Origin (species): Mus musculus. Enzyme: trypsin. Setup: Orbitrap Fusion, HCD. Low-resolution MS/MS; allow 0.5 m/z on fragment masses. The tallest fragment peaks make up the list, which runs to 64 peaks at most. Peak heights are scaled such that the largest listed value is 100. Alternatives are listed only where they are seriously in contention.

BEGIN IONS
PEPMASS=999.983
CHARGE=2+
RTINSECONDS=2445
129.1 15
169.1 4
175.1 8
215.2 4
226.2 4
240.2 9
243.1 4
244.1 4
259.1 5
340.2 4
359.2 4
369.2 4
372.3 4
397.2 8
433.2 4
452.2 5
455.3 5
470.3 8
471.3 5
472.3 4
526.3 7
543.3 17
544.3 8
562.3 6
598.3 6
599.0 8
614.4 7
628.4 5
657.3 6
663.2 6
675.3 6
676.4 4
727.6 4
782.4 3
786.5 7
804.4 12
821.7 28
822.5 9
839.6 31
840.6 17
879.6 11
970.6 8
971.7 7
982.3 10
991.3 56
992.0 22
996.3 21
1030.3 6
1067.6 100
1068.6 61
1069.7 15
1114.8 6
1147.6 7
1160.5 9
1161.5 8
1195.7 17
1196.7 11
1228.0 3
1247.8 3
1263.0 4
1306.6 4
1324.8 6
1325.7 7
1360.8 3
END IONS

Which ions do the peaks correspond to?
175.1 is y1; 215.2 is a2; 226.2 is b2-NH3; 243.1 is b2; 340.2 is b3-H2O; 372.3 is y3-NH3; 397.2 is b4-H2O; 526.3 is y5-NH3; 543.3 is y5; 598.3 is y11++; 614.4 is y6; 657.3 is b6-H2O; 675.3 is b6; 727.6 is y13++; 786.5 is b7-H2O; 804.4 is b7; 821.7 is y15++; 839.6 is y8; 840.6 is y8 isotope; 970.6 is y9; 991.3 is prec-H2O++; 1067.6 is y10; 1068.6 is y10 isotope; 1160.5 is b10; 1161.5 is b10 isotope; 1195.7 is y11; 1196.7 is y11 isotope; 1324.8 is y12

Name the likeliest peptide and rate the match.
ELDGMEEKPMPQAPGTLR, 0.99

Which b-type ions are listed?
b2, b6, b7 and b10.